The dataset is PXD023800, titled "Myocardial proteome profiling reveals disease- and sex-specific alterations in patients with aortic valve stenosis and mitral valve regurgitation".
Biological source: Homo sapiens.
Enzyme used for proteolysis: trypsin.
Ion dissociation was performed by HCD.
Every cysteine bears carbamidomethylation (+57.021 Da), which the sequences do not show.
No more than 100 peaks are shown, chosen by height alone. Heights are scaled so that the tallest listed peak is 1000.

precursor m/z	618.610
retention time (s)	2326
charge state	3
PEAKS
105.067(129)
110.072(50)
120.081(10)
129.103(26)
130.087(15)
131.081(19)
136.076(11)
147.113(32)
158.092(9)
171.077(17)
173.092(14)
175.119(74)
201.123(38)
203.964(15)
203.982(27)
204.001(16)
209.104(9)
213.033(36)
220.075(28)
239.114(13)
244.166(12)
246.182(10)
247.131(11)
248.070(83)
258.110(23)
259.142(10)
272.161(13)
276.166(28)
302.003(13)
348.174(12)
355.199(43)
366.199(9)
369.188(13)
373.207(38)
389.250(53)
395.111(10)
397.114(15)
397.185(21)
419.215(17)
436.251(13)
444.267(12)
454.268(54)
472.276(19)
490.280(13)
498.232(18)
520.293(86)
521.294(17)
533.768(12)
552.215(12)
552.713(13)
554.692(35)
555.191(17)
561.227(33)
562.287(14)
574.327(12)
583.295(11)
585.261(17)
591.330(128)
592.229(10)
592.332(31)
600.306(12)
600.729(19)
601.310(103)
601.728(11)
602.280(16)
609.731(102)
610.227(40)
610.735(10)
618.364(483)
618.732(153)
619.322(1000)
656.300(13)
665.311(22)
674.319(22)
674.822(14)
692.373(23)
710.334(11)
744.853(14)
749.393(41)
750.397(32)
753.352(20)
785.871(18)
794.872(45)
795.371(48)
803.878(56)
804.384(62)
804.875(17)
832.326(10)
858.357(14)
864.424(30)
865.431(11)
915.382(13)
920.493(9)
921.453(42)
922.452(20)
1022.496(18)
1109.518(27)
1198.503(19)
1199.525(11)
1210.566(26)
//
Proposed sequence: SCTSAHTSTGDGTAMITR, probability 0.99
PTMs: only the fixed ones | Chemical formula: C71H120N24O30S2 | Theoretical neutral mass: 1852.8044 Da | Organism: Homo sapiens | Precursor neutral mass: 1852.808 Da | Order taken from the database: S1-C2, S4-A5
Marked peaks: y5 at 591.33 | y4 at 520.29 | b2 at 248.07 | y1 at 175.12 | y16 2+ isotope at 804.38 | y16 2+ at 803.88 | y3 at 389.25 | Imm-H at 110.07 | y16-NH3 2+ at 795.37 | y16-H2O 2+ at 794.87 | y9 at 921.45 | y7 at 749.39 | y7 isotope at 750.40 | y5 isotope at 592.33 | y8 at 864.42 | y2 at 276.17 | a2 at 220.08 | y11 at 1109.52 | y12 at 1210.57 | y6 at 692.37 | y13 2+ at 674.32 | y13-H2O 2+ at 665.31 | TSAH internal at 397.19 | y9 isotope at 922.45 | y15 2+ at 753.35 | y10 at 1022.50 | y4 isotope at 521.29 | TA internal at 173.09 | y13 2+ isotope at 674.82 | y15-NH3 2+ at 744.85 | HT internal at 239.11 | y8 isotope at 865.43 | b8 at 832.33 | y2-NH3 at 259.14 | y7-H2O 2+ at 366.20 | y1-NH3 at 158.09 | AH internal at 209.10